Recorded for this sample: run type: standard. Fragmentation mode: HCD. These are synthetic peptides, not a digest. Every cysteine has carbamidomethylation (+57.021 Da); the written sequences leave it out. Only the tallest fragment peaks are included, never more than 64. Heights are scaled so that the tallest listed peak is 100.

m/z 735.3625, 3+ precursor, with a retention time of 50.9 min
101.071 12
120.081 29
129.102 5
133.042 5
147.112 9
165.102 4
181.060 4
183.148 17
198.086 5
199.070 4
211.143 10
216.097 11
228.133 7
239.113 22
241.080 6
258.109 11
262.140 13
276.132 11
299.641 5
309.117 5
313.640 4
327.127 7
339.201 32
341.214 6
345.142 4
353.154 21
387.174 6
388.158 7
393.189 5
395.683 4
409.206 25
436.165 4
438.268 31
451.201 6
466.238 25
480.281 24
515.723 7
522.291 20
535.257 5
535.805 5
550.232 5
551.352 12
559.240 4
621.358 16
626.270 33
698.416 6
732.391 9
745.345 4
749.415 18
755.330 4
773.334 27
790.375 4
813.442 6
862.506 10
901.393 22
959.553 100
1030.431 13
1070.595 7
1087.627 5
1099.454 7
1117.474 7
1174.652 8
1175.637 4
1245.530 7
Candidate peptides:
  THNICFQESQPLQVIFDK: confident
Formula: C98H150N26O30S
Bond coverage: 16 of 17
Neutral mass: 2203.066 Da
Order not shown by the fragments: T1-H2
Peaks accounted for: 959.553 y8, 626.270 b5, 339.201 int(QPL), 438.268 int(PLQV), 120.081 Imm-F, 773.334 b6, 466.238 b4, 409.206 y3, 480.281 y8++, 239.113 b2, 901.393 b7, 353.154 b3, 522.291 y4, 749.415 y6, 183.148 int(PL-CO), 621.358 y5, 1030.431 b8, 262.140 y2, 551.352 int(PLQVI), 101.071 Imm-Q, 276.132 int(FQ), 216.097 int(SQ), 258.109 int(QE), 211.143 int(PL), 862.506 y7, 147.112 y1, 732.391 y6-NH3, 1174.652 y10, 228.133 int(NI), 1245.530 b10, 327.127 int(QES-H2O), 1117.474 b9, 1099.454 b9-H2O, 1070.595 y9-NH3, 515.723 b8++, 387.174 b6++, 451.201 b7++, 1087.627 y9, 133.042 Imm-C(cam), 535.805 y9-NH3++, 550.232 b9-H2O++, 129.102 y1-H2O, 198.086 int(SQ-H2O), 559.240 b9++, 436.165 int(CFQ), 745.345 a6, 313.640 b5++, 345.142 int(QES), 755.330 b6-H2O